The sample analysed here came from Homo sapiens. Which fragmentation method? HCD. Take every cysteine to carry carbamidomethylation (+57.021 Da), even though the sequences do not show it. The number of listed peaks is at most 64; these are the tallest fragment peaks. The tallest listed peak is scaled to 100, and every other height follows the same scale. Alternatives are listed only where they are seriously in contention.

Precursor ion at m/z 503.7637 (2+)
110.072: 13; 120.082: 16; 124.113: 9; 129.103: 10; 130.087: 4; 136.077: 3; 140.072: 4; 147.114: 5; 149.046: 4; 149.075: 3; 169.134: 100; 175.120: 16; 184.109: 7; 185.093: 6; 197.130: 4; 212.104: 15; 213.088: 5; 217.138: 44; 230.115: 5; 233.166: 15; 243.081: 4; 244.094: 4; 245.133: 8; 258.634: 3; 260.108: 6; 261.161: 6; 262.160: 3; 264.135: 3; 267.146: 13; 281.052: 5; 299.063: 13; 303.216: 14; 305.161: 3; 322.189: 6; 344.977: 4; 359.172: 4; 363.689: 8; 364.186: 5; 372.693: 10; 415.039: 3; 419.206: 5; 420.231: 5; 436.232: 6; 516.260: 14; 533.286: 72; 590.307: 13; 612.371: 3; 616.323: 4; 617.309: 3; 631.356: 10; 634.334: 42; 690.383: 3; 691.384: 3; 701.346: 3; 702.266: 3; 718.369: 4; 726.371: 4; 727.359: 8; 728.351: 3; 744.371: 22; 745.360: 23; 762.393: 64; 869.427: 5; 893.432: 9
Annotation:
175.120  y1 +R
322.189  y2 +F
436.232  y3 +N
533.286  y4 +P
267.146  y4 2+
634.334  y5 +T
762.393  y6 +Q
893.432  y7 +M
245.133  b2 +LM
305.161  y2-NH3
419.206  y3-NH3
516.260  y4-NH3
258.634  y4-NH3 2+
616.323  y5-H2O
617.309  y5-NH3
745.360  y6-NH3
372.693  y6-H2O 2+
217.138  a2
184.109  internal-PN-CO
212.104  internal-PN
230.115  internal-QT
260.108  internal-MQ
359.172  internal-PNF
120.082  immonium F
Best match: LMQTPNFR
Confidence: 0.99
Matched intensity: 54%; Bonds covered: 7 of 7; Protein: Glycerol-3-phosphate dehydrogenase [NAD(+)], cytoplasmic (GPD1, P21695); Position in protein: 180-187; Order not fixed by the main ion series: none